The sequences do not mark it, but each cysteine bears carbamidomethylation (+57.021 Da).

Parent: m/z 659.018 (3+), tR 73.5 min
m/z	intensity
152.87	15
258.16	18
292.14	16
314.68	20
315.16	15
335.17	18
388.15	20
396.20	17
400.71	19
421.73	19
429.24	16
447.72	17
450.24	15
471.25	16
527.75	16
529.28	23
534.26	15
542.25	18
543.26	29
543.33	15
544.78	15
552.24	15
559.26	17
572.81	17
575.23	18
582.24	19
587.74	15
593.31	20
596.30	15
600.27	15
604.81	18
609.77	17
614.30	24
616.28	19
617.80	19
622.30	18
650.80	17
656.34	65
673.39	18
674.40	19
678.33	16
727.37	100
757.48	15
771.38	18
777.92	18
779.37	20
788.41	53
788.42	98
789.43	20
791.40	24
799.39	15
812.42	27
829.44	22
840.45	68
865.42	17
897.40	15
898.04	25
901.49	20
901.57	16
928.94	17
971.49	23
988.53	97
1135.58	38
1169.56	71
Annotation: 727.37 is b7+; 788.42 is y7+; 988.53 is y9+; 840.45 is b8+; 656.34 is b6+; 1135.58 is y10+; 543.26 is b5+; 529.28 is b10-NH3++; 971.49 is y9-NH3+; 901.49 is y8+; 771.38 is y7-NH3+; 673.39 is y6+; 315.16 is b3+
Peptide call: GKENNIAIFSIDENGLLK (0.65) / GKENNIAIFSIDENGILK (0.35)
Mass alone cannot separate the I and L versions.

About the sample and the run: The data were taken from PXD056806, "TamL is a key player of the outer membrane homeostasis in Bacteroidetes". The origin of the sample is Flavobacterium johnsoniae. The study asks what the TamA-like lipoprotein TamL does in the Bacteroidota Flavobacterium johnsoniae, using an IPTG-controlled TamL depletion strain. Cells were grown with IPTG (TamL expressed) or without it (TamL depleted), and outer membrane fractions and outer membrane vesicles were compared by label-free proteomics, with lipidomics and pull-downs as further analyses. Experimental condition: medium: CYE medium. The peptides result from digestion with trypsin. Mass spectrometer used: timsTOF Pro.